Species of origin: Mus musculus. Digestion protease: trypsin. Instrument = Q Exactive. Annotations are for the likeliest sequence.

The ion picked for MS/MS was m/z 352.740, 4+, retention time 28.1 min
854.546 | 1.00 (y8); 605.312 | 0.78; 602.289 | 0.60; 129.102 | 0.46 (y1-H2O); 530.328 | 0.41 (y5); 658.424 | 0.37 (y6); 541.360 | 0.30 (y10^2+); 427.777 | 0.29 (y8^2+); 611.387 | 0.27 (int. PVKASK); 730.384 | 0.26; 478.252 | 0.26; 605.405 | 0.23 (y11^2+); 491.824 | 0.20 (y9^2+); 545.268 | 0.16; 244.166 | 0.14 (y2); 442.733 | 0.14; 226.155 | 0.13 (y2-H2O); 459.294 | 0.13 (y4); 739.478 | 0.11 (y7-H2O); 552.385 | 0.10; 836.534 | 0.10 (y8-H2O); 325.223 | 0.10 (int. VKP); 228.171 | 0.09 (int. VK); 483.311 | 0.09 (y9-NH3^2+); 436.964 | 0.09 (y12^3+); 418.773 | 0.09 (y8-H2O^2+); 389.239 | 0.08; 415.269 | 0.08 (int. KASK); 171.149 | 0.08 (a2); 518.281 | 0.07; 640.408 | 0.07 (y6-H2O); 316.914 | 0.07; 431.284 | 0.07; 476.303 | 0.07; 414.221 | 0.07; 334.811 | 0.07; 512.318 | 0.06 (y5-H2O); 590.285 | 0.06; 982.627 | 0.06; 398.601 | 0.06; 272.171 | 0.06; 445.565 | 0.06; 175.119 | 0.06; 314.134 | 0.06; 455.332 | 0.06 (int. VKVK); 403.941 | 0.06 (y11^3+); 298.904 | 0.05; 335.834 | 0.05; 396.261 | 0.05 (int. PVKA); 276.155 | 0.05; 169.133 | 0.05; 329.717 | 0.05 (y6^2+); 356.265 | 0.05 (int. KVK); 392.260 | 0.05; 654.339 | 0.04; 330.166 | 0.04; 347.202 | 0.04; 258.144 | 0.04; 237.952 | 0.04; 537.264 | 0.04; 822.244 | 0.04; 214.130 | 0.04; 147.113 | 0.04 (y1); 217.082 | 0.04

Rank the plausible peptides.
VVKVKPVKASKPK
Confidence: confident, 99%

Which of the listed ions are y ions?
y1, y2, y4, y5, y6, y8, y9, y10, y11 and y12.

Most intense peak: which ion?
What appears at m/z 854.546 is y8, namely the last 8 residues (PVKASKPK), charge 1+.